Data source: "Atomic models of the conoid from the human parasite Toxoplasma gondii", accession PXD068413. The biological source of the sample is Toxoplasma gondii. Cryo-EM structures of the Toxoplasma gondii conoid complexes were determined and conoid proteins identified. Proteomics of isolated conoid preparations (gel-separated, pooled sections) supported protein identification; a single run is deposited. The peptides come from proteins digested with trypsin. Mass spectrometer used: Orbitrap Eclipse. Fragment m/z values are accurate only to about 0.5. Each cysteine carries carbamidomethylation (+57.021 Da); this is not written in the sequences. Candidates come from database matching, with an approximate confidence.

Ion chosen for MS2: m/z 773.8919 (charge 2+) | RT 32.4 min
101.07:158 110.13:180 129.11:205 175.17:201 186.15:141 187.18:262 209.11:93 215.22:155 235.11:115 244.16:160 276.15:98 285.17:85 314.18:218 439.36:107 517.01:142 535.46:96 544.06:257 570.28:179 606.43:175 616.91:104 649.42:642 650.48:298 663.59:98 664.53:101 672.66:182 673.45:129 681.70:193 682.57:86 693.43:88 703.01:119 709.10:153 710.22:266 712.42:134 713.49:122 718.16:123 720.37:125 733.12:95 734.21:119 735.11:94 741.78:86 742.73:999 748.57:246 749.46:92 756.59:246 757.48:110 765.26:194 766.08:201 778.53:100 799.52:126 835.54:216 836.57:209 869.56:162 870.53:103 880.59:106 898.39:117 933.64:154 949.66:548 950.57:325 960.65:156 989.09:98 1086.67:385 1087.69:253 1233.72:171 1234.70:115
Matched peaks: 175.17 [y1], 276.15 [y2], 439.36 [y3], 649.42 [y5], 748.57 [y6], 835.54 [y7], 949.66 [y8], 1086.67 [y9], 544.06 [y9²⁺], 1233.72 [y10], 681.70 [y11²⁺], 186.15 [b2], 314.18 [b3], 712.42 [b6], 799.52 [b7], 898.39 [b8], 570.28 [a5], 110.13 [imm(H)], 650.48 [y5+i], 749.46 [y6+i], 950.57 [y8+i], 1087.69 [y9+i], 1234.70 [y10+i]
First choice: GQQFHNSVPLYTR
Match confidence: 0.99
Could also be: nothing close
Mods: none
Calculated mass: 1545.7688 Da
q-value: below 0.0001
Protein: NOL1/NOP2/sun family protein (TGME49_288530, S8EZR0)
Neutral mass: 1545.769 Da
Order not shown by the fragments: G1-Q2, P9-L10